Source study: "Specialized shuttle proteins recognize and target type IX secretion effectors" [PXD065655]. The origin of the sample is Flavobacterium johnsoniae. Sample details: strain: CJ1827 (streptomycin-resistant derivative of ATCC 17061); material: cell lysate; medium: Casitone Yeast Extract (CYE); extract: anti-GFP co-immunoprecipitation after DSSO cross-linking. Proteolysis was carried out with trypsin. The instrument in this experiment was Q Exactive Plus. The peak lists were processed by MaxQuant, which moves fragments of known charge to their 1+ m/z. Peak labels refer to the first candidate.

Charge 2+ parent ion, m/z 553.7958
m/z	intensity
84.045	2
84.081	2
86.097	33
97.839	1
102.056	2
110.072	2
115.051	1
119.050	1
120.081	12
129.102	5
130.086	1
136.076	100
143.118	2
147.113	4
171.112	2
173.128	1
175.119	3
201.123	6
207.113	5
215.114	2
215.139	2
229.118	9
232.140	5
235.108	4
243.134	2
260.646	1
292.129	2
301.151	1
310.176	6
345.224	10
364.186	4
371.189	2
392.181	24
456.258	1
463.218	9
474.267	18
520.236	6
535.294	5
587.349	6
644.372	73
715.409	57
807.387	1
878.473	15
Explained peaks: imm. Y 136.076 | y(6) 644.372 | y(7) 715.409 | imm. L/I 86.097 | b(3) 392.181 | y(4) 474.267 | y(8) 878.473 | y(3) 345.224 | b(4) 463.218 | b(2) 229.118 | a(2) 201.123 | y(5) 587.349 | b(5) 520.236 | y(2) 232.140 | int. YA-CO 207.113 | int. YA 235.108 | a(3) 364.186 | y(1) 175.119 | int. GI-CO 143.118 | int. GI 171.112 | int. YAG 292.129 | int. IE-CO 215.139 | int. IE 243.134 | imm. E 102.056 | imm. E-H2O 84.045 | int. AGIE 371.189 | y(2)-NH3 215.114 | y(4)-H2O 456.258
Suggested sequence: [+27.9949]-SIYAGIEIGR (prob. 85%); S[+27.9949]IYAGIEIGR (prob. 5%)
Too few site-determining ions to place the modification firmly.
Modifications: formylation on the N-terminus
Molecular formula: C49H79N13O16
Precursor mass error: +0.2 ppm
Bonds covered: 8 of 9
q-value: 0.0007
Stretches of unproven order: S1-I2